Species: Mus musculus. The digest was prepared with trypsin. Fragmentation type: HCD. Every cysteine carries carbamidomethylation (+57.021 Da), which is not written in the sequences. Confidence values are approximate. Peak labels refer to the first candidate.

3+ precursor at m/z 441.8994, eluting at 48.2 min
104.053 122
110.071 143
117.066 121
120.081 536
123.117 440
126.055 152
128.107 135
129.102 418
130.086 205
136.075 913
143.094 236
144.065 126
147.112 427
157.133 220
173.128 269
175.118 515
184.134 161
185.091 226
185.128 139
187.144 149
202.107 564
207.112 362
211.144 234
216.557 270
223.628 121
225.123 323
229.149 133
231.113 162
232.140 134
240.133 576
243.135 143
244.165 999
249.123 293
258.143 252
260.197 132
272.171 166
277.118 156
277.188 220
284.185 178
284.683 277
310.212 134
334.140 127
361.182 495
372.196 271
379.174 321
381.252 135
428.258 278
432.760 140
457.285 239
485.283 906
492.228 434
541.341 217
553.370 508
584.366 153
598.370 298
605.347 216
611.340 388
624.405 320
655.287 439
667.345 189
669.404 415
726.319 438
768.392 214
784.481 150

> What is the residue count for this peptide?
11 residues long.

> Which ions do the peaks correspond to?
175.118 [y1 +R], 361.182 [y3 +GE], 492.228 [y4 +M], 655.287 [y5 +Y], 726.319 [y6 +A], 372.196 [b3 +TRN], 485.283 [b4 +L], 598.370 [b5 +L], 669.404 [b6 +A], 457.285 [a4], 104.053 [Imm-M], 136.075 [Imm-Y]

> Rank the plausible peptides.
TRNLLAYMGER (very strong, 99%)

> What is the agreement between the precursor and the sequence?
theoretical_mz=441.8994; error=-0.1 ppm.

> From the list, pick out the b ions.
b3, b4, b5 and b6.

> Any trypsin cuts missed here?
Uncut after R2; total 1.